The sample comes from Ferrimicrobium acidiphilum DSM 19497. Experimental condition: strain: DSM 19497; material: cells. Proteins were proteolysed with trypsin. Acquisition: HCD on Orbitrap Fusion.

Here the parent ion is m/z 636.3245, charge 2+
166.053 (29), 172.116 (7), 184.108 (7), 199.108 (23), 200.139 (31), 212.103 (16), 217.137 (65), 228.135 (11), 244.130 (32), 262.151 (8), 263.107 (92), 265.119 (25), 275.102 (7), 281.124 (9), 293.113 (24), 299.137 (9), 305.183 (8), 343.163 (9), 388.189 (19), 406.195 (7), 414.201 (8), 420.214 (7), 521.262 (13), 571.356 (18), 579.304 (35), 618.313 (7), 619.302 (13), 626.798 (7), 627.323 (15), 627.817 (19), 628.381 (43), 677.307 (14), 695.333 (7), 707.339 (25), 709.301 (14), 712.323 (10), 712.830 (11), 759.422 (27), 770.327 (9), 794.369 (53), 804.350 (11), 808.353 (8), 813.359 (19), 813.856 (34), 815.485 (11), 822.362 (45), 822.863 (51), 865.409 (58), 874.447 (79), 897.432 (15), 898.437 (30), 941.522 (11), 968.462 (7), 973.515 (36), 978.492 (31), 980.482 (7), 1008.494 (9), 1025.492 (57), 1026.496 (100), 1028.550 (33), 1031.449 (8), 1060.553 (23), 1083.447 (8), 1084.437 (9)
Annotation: 262.151 [y2], 571.356 [y5], 628.381 [y6], 759.422 [y7], 874.447 [y8], 973.515 [y9], 1060.553 [y10], 579.304 [y11 2+], 212.103 [b2], 299.137 [b3], 281.124 [b3-H2O], 184.108 [a2], 627.323 [p-H2O 2+], 627.817 [p-NH3 2+]
Potential peptides:
* NPSVDMGPLVSR, very strong, 99%
Formula: C53H90N16O18S
Theoretical neutral mass: 1270.6340 Da
Explained intensity: 23%
Taxon: Ferrimicrobium acidiphilum
Probable second peptide in the scan: EYLASWTDGTK (2+, m/z 635.80): 293.113 [b2], 305.183 [y3], 406.195 [b3], 707.339 [y6], 794.369 [y7], 865.409 [y8], 978.492 [y9]